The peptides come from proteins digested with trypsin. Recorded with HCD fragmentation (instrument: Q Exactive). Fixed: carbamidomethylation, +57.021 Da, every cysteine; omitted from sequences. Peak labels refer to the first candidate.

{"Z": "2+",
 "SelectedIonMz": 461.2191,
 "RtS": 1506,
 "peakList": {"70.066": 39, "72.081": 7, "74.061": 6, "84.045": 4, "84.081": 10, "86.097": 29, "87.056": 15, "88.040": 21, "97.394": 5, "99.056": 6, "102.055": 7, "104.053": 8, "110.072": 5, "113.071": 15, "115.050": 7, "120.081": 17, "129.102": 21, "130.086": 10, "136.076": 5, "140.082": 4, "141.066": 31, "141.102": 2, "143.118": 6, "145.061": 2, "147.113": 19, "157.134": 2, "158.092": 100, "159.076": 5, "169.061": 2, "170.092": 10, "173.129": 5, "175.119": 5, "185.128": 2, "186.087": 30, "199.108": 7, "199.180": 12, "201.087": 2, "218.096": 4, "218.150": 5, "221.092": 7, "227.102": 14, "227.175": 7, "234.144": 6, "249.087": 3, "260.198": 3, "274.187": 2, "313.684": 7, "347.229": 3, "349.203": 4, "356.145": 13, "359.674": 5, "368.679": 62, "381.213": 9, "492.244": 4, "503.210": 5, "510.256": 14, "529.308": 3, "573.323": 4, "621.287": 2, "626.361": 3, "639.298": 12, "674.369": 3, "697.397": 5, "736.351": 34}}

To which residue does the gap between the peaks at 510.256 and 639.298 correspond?
The peaks are 129.042 apart, matching glutamate (E) with residue mass 129.043.

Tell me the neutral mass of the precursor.
Subtract 1.00728 from the m/z and multiply the result by 2: 920.424 Da.

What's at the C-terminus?
Lysine [K].

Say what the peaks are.
70.066 P immonium, 84.045 E-H2O immonium, 84.081 K-NH3 immonium, 87.056 a1, 102.055 E immonium, 120.081 F immonium, 129.102 y1-H2O, 130.086 y1-NH3, 147.113 y1, 158.092 a2, 169.061 b2-NH3, 186.087 b2, 199.108 int PE-CO, 227.102 int PE, 234.144 y2, 356.145 int PEE, 359.674 y6-H2O++, 368.679 y6++, 381.213 y3, 492.244 y4-H2O, 503.210 int PEEF, 510.256 y4, 621.287 y5-H2O, 639.298 y5, 736.351 y6

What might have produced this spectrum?
NAPEEFSK
Probability correct: 0.99

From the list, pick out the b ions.
b2.